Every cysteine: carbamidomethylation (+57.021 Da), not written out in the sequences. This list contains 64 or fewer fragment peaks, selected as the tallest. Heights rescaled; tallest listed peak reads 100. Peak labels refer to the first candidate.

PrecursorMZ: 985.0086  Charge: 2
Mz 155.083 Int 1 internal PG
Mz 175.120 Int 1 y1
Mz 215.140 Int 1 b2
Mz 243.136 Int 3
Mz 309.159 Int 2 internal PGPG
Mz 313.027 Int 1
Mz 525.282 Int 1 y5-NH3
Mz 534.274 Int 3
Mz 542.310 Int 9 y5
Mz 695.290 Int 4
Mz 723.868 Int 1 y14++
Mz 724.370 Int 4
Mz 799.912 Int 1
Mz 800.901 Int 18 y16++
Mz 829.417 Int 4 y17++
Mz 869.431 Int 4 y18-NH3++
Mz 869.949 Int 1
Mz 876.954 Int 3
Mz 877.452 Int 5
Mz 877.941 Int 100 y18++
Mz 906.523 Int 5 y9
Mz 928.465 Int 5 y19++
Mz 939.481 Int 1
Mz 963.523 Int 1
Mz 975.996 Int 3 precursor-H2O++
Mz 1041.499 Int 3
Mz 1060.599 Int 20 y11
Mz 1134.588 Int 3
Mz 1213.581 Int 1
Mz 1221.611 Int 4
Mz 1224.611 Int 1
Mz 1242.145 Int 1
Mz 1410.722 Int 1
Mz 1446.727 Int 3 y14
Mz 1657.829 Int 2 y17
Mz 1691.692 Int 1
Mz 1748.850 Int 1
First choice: LTPGPGPQ(deam)CPGPPGLPAQAR (0.99)
Elemental formula: C86H137N25O26S | Calculated monoisotopic mass: 1967.9887 Da | Mass error: +7.1 ppm | Intensity explained: 81% | Cleavages seen: 9 of 19 | Protein match: Myosin light chain kinase 3 (MYLK3, Q32MK0) | Residues: 304-323 | Species: Homo sapiens | Order not fixed by the main ion series: P5-G6, P7-C9, P10-G11, P12-L15, P16-A19

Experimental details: The sample derives from Homo sapiens. Proteins were subjected to digestion with trypsin. Fragmentation mode: HCD.